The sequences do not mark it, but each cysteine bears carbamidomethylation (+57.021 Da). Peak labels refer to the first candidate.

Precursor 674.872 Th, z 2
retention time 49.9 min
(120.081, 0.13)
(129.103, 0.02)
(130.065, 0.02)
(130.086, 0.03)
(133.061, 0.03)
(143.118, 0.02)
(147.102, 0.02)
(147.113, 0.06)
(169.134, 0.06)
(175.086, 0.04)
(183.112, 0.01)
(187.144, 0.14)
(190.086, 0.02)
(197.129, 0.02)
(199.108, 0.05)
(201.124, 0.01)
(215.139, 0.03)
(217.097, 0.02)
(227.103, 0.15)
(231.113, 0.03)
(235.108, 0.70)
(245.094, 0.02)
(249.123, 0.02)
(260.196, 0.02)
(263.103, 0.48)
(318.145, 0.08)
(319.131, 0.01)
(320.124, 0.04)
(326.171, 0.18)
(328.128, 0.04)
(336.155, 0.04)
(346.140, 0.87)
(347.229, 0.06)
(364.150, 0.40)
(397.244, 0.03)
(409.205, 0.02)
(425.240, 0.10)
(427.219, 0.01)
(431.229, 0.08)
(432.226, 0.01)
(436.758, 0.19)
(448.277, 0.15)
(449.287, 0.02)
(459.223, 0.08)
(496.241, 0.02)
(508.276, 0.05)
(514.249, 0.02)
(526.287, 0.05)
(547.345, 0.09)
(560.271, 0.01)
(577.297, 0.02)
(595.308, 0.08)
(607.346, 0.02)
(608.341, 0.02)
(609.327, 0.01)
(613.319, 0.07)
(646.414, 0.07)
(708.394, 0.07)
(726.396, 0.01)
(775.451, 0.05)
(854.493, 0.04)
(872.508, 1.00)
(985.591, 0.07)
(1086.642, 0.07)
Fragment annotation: y8 at 872.508, b3-H2O at 346.140, a2 at 235.108, b2 at 263.103, b3 at 364.150, y8++ at 436.758, internal-PEV at 326.171, internal-PE at 227.103, y4 at 448.277, internal-TI-CO at 187.144, imm F at 120.081, internal-PEVV at 425.240, y5 at 547.345, b4-H2O at 459.223, y6 at 646.414, y10 at 1086.642, y9 at 985.591, internal-PEVVTS at 613.319, y1 at 147.113, y3 at 347.229, internal-PEVVT at 526.287, y7 at 775.451, internal-PE-CO at 199.108, y8-H2O at 854.493, a3 at 336.155, internal-TI at 215.139, y1-NH3 at 130.086, internal-FT-H2O at 231.113, internal-TI-H2O at 197.129, y2 at 260.196, y1-H2O at 129.103, internal-FT at 249.123, b2-H2O at 245.094, internal-VT at 201.124, internal-VT-H2O at 183.112
ID: DFTIPEVVTSIK, 99%
Formula: C62H101N13O20; Calculated monoisotopic mass: 1347.7286 Da; Cleavages seen: 10 of 11; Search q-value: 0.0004; Order not fixed by the main ion series: D1-F2

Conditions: Proteolysis was carried out with trypsin. These are HCD spectra acquired on Q Exactive HF.